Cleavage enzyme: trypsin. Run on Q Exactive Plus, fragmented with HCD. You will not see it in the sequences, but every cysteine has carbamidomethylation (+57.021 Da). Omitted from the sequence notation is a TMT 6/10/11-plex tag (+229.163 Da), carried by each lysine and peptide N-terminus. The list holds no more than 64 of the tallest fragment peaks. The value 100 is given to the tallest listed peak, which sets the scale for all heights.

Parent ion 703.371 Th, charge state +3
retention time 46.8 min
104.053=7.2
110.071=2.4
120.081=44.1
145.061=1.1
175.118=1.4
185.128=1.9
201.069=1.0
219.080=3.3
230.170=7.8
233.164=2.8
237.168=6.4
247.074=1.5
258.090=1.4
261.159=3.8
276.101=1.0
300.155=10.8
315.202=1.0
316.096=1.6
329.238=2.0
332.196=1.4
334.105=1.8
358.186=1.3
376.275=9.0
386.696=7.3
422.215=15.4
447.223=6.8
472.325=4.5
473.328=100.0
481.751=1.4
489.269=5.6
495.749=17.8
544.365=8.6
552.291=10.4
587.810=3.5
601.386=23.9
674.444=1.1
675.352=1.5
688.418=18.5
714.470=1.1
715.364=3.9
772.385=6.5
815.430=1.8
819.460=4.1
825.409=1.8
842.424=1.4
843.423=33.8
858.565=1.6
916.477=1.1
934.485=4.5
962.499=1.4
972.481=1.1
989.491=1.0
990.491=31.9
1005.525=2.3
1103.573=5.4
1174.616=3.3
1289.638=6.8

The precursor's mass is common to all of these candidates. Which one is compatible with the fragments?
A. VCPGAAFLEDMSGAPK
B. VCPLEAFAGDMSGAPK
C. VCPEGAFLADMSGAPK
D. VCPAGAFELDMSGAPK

Candidate C, VCPEGAFLADMSGAPK. Per candidate, the matched b and y ions number 12 for A, 12 for B, 18 for C and 12 for D.

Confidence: 0.99
Labelled peaks: [(473.328, "y2"), (120.081, "imm. F"), (843.423, "b6"), (990.491, "b7"), (601.386, "y4"), (688.418, "y5"), (300.155, "internal LAD"), (376.275, "y1"), (544.365, "y3"), (230.170, "whole tag"), (104.053, "imm. M"), (447.223, "internal FLAD"), (1289.638, "b10"), (772.385, "b5"), (237.168, "y2(2+)"), (489.269, "b2"), (1103.573, "b8"), (934.485, "y7"), (819.460, "y6"), (715.364, "b4"), (261.159, "internal FL"), (219.080, "internal MS"), (1174.616, "b9"), (233.164, "internal FL-CO"), (1005.525, "y8"), (329.238, "b1"), (185.128, "internal LA"), (334.105, "internal DMS"), (815.430, "a6"), (825.409, "b6-H2O"), (316.096, "internal DMS-H2O"), (247.074, "internal DM"), (962.499, "a7"), (332.196, "internal AFL"), (258.090, "internal CP"), (916.477, "y7-H2O"), (145.061, "internal SG"), (972.481, "b7-H2O"), (201.069, "internal MS-H2O"), (276.101, "internal MSG")]